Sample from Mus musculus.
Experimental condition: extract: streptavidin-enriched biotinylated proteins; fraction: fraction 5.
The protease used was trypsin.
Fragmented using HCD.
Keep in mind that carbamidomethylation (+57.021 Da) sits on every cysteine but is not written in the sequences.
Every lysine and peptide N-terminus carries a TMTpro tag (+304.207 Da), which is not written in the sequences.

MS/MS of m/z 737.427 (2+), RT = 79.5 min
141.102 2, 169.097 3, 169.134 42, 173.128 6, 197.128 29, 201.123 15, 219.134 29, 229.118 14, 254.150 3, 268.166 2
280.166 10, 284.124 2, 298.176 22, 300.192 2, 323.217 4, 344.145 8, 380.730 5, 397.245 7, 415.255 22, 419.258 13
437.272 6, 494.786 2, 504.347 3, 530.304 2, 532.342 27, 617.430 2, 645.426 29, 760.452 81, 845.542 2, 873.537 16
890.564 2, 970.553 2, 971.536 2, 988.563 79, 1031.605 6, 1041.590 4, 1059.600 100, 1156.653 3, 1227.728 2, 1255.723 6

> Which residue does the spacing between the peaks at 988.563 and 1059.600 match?
The peaks are 71.037 apart, matching alanine (A) with residue mass 71.037.

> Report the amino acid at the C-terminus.
Valine (V).

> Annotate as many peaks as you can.
141.102 [int. AP-CO], 169.097 [int. AP], 169.134 [int. PV-CO], 197.128 [int. PV], 201.123 [y2-H2O], 219.134 [y2], 229.118 [int. LD], 268.166 [int. APV], 280.166 [int. PVT-H2O], 284.124 [int. DAP], 298.176 [int. PVT], 300.192 [y3-H2O], 344.145 [int. DID], 397.245 [y4-H2O], 415.255 [y4], 419.258 [b1], 504.347 [a2], 532.342 [b2], 617.430 [a3], 645.426 [b3], 760.452 [b4], 845.542 [a5], 873.537 [b5], 970.553 [b6-H2O], 971.536 [b6-NH3], 988.563 [b6], 1031.605 [a7], 1041.590 [b7-H2O], 1059.600 [b7], 1156.653 [b8], 1227.728 [a9], 1255.723 [b9]

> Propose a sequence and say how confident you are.
NLLDIDAPVTV
Est. probability: 0.99
Competing matches: none in contention

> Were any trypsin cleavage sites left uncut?
None.

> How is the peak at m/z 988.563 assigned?
mz=988.563; ion=b6; description=the first 6 residues (NLLDID), charge 1+

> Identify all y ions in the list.
y2 and y4.

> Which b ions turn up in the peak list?
b1, b2, b3, b4, b5, b6, b7, b8 and b9.